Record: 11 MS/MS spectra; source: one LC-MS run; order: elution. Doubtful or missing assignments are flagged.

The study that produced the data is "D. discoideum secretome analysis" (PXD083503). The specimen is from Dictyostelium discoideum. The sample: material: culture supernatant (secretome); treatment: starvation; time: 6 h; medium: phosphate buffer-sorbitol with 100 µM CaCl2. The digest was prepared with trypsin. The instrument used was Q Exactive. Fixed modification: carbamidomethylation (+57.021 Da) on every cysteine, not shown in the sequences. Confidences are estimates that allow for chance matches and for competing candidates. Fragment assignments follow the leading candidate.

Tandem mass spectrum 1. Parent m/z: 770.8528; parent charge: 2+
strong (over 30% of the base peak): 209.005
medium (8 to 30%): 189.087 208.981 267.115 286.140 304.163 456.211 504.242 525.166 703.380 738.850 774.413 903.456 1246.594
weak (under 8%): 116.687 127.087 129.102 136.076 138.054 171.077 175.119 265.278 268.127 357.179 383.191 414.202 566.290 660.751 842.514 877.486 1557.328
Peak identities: 774.413 y7, 738.850 parent-CH4SO(2+), 504.242 y4, 267.115 a2, 1246.594 y11, 304.163 y2, 903.456 y8, 703.380 y6, 525.166 b4, 566.290 y10(2+), 175.119 y1
Possible sequences:
  M[Oxidation]FDDLEAAKAEER (0.99)
Intensity explained: 35% | Species: Dictyostelium discoideum

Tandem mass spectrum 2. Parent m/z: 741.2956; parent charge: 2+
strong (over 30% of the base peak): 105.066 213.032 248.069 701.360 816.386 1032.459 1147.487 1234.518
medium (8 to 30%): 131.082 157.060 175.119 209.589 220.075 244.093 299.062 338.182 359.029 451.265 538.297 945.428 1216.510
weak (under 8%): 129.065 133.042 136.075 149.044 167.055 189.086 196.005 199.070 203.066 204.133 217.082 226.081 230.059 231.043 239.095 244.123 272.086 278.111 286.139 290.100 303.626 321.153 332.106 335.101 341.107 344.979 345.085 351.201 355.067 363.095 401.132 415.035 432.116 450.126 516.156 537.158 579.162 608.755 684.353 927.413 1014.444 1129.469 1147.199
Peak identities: 1234.518 y10, 248.069 b2, 1032.459 y8, 701.360 y5, 816.386 y6, 1147.487 y9, 945.428 y7, 538.297 y4, 220.075 a2, 338.182 y2, 175.119 y1, 1216.510 y10-H2O, 451.265 y3, 450.126 b4, 133.042 imm C(cam), 608.755 y10-H2O(2+), 321.153 y2-NH3, 363.095 int CSD, 335.101 b3, 1014.444 y8-H2O, 203.066 int SD, 432.116 b4-H2O, 189.086 int SE-CO, 345.085 int CSD-H2O, 136.075 imm Y, 927.413 y7-H2O, 1129.469 y9-H2O, 199.070 int SE-H2O, 332.106 int DSE, 230.059 b2-H2O, 537.158 b5, 217.082 int SE
Possible sequences:
  SCSDSEDYSLYR (0.99)
Intensity explained: 64% | Species: Dictyostelium discoideum

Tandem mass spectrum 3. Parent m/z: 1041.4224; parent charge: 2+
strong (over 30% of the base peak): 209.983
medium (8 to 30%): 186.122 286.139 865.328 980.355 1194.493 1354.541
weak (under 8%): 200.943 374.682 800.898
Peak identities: 980.355 y8, 1354.541 y11, 186.122 a2, 865.328 y7, 1194.493 y10
Possible sequences:
  NVDDGNLCTIDACNEDEK (0.60)

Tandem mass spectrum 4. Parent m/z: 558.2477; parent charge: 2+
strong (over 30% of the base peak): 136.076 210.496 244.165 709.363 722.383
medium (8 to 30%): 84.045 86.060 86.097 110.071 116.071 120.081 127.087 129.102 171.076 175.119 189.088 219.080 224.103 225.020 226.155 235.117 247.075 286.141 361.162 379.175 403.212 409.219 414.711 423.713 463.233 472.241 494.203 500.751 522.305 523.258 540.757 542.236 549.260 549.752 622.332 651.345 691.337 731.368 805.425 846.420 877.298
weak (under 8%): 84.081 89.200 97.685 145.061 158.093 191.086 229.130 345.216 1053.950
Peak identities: 722.383 y6, 136.076 imm Y, 86.097 imm L/I, 651.345 y5, 219.080 a2, 175.119 y1, 522.305 y4, 805.425 y7-CH4SO, 409.219 y3, 247.075 b2, 84.045 imm E-H2O, 229.130 y2-NH3, 158.093 y1-NH3
Possible sequences:
  DMM[Oxidation]AEIYAR (0.98)
Intensity explained: 28% | Species: Dictyostelium discoideum

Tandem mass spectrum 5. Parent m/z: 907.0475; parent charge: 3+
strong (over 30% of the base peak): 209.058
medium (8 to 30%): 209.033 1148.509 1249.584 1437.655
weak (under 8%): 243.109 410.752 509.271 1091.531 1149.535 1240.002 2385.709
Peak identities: 1437.655 y14, 1249.584 y12, 243.109 b2, 509.271 y4
Possible sequences:
  NQGQCGGCWSFSTTGSTEGAHFQSK (0.60)

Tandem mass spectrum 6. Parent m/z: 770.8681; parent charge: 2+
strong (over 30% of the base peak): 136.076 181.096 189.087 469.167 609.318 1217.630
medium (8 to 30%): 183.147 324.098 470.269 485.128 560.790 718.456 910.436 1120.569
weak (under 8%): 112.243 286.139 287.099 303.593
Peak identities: 609.318 y10(2+), 1217.630 y10, 136.076 imm Y, 1120.569 y9, 910.436 y7, 560.790 y9(2+), 470.269 y4, 324.098 b2
Possible sequences:
  YCPPIYNYPTPR (0.90)
Intensity explained: 61% | Species: Dictyostelium discoideum

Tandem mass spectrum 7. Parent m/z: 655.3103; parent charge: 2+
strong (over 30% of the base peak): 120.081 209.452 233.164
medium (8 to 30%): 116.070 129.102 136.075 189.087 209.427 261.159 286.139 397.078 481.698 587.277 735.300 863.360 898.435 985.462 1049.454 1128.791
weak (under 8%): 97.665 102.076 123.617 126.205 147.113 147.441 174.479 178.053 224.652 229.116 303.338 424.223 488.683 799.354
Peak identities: 233.164 a2, 120.081 imm F, 985.462 y8-CH4SO, 1049.454 y8, 261.159 b2, 863.360 y6, 136.075 imm Y, 129.102 y1-H2O, 587.277 y4, 424.223 y3, 147.113 y1
Possible sequences:
  IFSVEM[Oxidation]YNYK (0.99)
Intensity explained: 45% | Species: Dictyostelium discoideum

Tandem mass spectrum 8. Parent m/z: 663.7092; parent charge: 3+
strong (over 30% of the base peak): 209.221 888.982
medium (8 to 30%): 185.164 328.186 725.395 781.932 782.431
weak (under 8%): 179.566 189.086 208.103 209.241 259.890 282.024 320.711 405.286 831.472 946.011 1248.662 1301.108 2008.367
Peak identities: 888.982 y15(2+), 185.164 a2, 328.186 b3, 782.431 b7, 725.395 y12(2+), 781.932 y13(2+), 831.472 y14(2+), 189.086 int TS
Possible sequences:
  VIDVLQNTRYPLTITSR (0.90)
Intensity explained: 45% | Species: Dictyostelium discoideum

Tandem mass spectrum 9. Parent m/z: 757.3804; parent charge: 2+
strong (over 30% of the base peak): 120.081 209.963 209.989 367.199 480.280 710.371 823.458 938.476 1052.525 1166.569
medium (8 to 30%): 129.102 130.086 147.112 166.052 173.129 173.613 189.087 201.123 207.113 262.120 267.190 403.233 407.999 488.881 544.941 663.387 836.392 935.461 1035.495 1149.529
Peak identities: 120.081 imm F, 710.371 y6, 367.199 y3, 1052.525 y9, 823.458 y7, 1166.569 y10, 480.280 y4, 938.476 y8, 173.129 a2, 147.112 y1, 1035.495 y9-NH3, 1149.529 y10-NH3, 201.123 b2, 130.086 y1-NH3, 262.120 int FN, 129.102 y1-H2O
Possible sequences:
  LSFNNDITEIGYK (0.99)
Intensity explained: 61% | Species: Dictyostelium discoideum

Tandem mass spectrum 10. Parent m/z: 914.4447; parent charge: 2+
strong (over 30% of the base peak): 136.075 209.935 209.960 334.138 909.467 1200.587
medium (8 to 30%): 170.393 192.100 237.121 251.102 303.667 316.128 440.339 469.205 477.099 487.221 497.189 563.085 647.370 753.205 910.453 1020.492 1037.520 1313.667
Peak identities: 136.075 imm Y, 1200.587 y10, 909.467 y8, 334.138 b3-H2O, 1037.520 y9, 1313.667 y11, 647.370 y6, 1020.492 y9-NH3, 237.121 a2, 251.102 int SY
Possible sequences:
  YTSYLYQFDTNSVVK (0.90)
Intensity explained: 44%

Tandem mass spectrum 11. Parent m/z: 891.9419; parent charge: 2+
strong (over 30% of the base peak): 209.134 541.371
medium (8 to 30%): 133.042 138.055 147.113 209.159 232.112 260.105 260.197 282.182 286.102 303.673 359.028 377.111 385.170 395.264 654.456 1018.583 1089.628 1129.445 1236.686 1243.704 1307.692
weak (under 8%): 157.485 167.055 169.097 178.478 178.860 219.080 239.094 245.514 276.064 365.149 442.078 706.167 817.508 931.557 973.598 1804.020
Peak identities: 541.371 y5, 377.111 b3, 133.042 imm C(cam), 1089.628 y10, 282.182 int IPA, 1307.692 y12, 1018.583 y9, 1236.686 y11, 1243.704 y12-CH4SO, 654.456 y6, 1129.445 b10, 260.197 y2, 395.264 int IPAI, 147.113 y1, 260.105 int CV, 232.112 int CV-CO, 219.080 int AM[Oxidation], 169.097 int PA, 817.508 y7, 276.064 int DC, 931.557 y8
Possible sequences:
  TDCVAM[Oxidation]ASNYIPAIIK (0.99)
Intensity explained: 58% | Species: Dictyostelium discoideum